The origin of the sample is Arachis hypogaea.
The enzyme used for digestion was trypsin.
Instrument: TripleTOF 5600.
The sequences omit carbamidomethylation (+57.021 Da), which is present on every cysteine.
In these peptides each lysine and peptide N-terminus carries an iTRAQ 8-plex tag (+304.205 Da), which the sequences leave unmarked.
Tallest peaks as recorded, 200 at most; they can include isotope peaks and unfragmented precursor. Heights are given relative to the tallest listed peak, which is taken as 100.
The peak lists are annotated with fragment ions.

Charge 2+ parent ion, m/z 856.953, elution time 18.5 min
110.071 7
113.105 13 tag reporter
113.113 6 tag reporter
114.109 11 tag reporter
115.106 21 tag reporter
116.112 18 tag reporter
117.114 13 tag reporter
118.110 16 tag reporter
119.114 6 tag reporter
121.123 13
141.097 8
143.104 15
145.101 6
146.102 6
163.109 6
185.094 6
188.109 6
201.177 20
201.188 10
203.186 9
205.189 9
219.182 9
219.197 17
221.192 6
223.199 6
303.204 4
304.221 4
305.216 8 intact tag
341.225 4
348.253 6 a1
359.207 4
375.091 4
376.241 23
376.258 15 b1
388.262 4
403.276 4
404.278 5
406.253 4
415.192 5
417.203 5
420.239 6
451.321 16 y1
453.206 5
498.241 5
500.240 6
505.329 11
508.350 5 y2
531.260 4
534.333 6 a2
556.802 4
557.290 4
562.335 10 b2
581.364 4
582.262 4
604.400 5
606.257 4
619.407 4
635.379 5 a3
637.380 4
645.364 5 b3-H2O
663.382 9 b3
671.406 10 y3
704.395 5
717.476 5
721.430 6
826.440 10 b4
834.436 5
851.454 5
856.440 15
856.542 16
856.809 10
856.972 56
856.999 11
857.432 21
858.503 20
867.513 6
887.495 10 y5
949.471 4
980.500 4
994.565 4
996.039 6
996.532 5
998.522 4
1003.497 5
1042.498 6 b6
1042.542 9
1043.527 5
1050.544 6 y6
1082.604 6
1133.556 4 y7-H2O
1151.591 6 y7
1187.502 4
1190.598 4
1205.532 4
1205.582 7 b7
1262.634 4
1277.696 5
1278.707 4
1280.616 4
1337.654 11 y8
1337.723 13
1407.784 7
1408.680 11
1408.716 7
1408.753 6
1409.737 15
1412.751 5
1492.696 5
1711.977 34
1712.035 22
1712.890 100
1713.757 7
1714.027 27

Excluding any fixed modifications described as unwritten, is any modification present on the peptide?
No modifications to list.

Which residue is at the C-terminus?
The residue is lysine (K).

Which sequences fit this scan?
AWTYSEYGK (confident, 99%)

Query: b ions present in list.
b1, b2, b3, b4, b6 and b7.

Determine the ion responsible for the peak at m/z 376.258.
The m/z 376.258 peak is b1, meaning the first residue (A), charge 1+.

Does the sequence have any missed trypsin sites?
The peptide contains none.